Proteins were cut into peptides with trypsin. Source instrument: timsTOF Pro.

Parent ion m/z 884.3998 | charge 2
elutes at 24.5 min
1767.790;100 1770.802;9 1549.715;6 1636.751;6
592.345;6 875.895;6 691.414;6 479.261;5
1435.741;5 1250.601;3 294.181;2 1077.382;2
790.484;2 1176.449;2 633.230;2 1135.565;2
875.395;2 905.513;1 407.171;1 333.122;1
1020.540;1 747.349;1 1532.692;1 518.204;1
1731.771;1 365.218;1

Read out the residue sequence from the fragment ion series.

The precursor at m/z 884.3998 with charge 2+ has a neutral mass of 1766.785 Da.

y ions: C-terminus first, starting mass water plus a proton (19.018):
y2 294.181: +275.163 = a gap that could be F + K
y3 365.218: +71.037 = A
y4 479.261: +114.043 = N
y5 592.345: +113.084 = L/I
y6 691.414: +99.069 = V
y7 790.484: +99.070 = V
y8 905.513: +115.029 = D
y9 1020.540: +115.027 = D
y10 1135.565: +115.025 = D
y11 1250.601: +115.036 = D
y? 1549.715: +299.114 = an unresolved gap
y? 1636.751: +87.036 = S
How far from the last y ion to MH+? 131.04 = M

Reading the b ions from the N-terminus, with a proton (1.007) as the start:
b? 333.122: +332.115 = an unresolved gap
b? 518.204: +185.082 = a gap that could be A + N, or G + Q
b? 633.230: +115.026 = D
b? 1077.382: +444.152 = an unresolved gap
b? 1176.449: +99.067 = V

Joining the ladders at b 333.122 and y 1549.715: 114.04 = a mass that would fit N, or G + G

These singly charged ions give only part of the sequence: MS{114.04}{185.082}DDDDVVLNA{275.163}. L stands for leucine or isoleucine, which have the same mass.

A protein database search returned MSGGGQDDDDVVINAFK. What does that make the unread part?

GG weighs 114.043, for the gap of 114.04.
GQ weighs 185.080, for the gap of 185.082.
FK weighs 275.163, for the gap of 275.163.
Whole peptide: calculated 1766.778 Da, measured 1766.785.

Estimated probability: 99%
Marked peaks: 294.181 y(2), 333.122 b(4), 365.218 y(3), 479.261 y(4), 518.204 b(6), 592.345 y(5), 633.230 b(7), 691.414 y(6), 790.484 y(7), 875.395 precursor-H2O(2+), 905.513 y(8), 1020.540 y(9), 1077.382 b(11), 1135.565 y(10), 1176.449 b(12), 1250.601 y(11), 1532.692 y(15)-NH3, 1549.715 y(15), 1636.751 y(16), 1767.790 precursor